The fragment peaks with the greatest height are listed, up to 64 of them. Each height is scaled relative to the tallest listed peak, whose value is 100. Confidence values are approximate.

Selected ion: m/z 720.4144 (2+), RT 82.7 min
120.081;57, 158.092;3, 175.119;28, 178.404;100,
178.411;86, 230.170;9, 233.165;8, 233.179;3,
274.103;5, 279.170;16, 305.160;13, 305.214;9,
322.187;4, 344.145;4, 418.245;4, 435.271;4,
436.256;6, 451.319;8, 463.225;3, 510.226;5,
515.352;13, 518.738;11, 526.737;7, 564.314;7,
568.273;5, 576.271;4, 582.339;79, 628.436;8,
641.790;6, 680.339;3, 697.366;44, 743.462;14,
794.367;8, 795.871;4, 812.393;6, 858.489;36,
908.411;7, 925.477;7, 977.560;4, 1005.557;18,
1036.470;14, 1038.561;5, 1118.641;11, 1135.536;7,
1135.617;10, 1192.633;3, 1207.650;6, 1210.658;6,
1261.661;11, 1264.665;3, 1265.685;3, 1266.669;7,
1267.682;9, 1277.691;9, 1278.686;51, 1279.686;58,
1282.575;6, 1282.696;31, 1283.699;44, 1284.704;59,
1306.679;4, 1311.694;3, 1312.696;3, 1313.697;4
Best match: (tmtpro)-PLLDDFLFR (firm, 99%)
Mods: a TMTpro tag on the N-terminus
Monoisotopic mass: 1438.8145 Da
Share of listed intensity explained: 36%
From protein: Ubiquitin carboxyl-terminal hydrolase 24 (USP24, Q9UPU5)
Residues: 1594-1602
Protein's organism: Homo sapiens
Marked peaks:
120.081;57 = imm(F), 158.092;3 = y(1)-NH3+, 175.119;28 = y(1)+, 178.404;100 = unassigned,
178.411;86 = unassigned, 230.170;9 = unassigned, 233.165;8 = unassigned, 233.179;3 = unassigned,
274.103;5 = unassigned, 279.170;16 = unassigned, 305.160;13 = y(2)-NH3+, 305.214;9 = cleaved tag,
322.187;4 = y(2)+, 344.145;4 = internal LDD, 418.245;4 = y(3)-NH3+, 435.271;4 = y(3)+,
436.256;6 = unassigned, 451.319;8 = unassigned, 463.225;3 = unassigned, 510.226;5 = unassigned,
515.352;13 = b(2)+, 518.738;11 = unassigned, 526.737;7 = unassigned, 564.314;7 = unassigned,
568.273;5 = unassigned, 576.271;4 = unassigned, 582.339;79 = y(4)+, 628.436;8 = b(3)+,
641.790;6 = unassigned, 680.339;3 = y(5)-NH3+, 697.366;44 = y(5)+, 743.462;14 = b(4)+,
794.367;8 = unassigned, 795.871;4 = unassigned, 812.393;6 = y(6)+, 858.489;36 = b(5)+,
908.411;7 = unassigned, 925.477;7 = y(7)+, 977.560;4 = a(6)+, 1005.557;18 = b(6)+,
1036.470;14 = unassigned, 1038.561;5 = y(8)+, 1118.641;11 = b(7)+, 1135.536;7 = unassigned,
1135.617;10 = unassigned, 1192.633;3 = unassigned, 1207.650;6 = unassigned, 1210.658;6 = unassigned,
1261.661;11 = unassigned, 1264.665;3 = unassigned, 1265.685;3 = unassigned, 1266.669;7 = unassigned,
1267.682;9 = unassigned, 1277.691;9 = unassigned, 1278.686;51 = unassigned, 1279.686;58 = unassigned,
1282.575;6 = unassigned, 1282.696;31 = unassigned, 1283.699;44 = unassigned, 1284.704;59 = unassigned,
1306.679;4 = unassigned, 1311.694;3 = unassigned, 1312.696;3 = unassigned, 1313.697;4 = unassigned

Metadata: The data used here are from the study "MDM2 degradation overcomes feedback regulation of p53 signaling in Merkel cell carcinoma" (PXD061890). The sample was taken from Homo sapiens. Proteolytic enzyme: trypsin. Data were collected with HCD fragmentation on Orbitrap Fusion Lumos.